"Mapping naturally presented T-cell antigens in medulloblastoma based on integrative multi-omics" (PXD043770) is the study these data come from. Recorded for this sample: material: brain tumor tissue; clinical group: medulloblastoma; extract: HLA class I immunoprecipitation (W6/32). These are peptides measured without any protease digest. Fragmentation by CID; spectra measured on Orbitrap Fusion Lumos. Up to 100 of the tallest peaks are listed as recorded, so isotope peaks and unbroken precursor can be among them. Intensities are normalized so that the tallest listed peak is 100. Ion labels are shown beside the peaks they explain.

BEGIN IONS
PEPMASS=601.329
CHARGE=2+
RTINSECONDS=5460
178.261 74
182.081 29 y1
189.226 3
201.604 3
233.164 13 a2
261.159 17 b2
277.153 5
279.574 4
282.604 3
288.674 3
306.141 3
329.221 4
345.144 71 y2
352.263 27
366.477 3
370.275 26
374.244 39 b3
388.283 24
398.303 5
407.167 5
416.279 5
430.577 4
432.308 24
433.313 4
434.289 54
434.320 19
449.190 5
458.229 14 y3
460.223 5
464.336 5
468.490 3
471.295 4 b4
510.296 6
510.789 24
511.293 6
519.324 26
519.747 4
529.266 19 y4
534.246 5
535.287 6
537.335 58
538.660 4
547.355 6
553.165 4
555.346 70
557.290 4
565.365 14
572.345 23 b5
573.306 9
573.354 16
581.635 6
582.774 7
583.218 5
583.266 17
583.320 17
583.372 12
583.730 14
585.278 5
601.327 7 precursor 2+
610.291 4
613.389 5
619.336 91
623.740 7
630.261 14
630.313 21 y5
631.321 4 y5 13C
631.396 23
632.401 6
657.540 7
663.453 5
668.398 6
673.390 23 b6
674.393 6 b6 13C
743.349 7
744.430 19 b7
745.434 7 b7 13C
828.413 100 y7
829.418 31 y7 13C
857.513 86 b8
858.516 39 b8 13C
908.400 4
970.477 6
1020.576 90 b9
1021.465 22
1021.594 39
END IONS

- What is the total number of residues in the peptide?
  A total of 10 residues.

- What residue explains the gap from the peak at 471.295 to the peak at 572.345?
  The separation is 101.050, consistent with threonine (T) at residue mass 101.048.

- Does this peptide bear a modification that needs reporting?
  No.

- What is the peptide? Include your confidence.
  * FLLPTTALYY: 99%

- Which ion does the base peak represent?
  m/z 828.413 is identified as y7, representing the last 7 residues (PTTALYY), charge 1+.

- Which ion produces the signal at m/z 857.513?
  Peak at m/z 857.513, assigned b8: the first 8 residues (FLLPTTAL), charge 1+.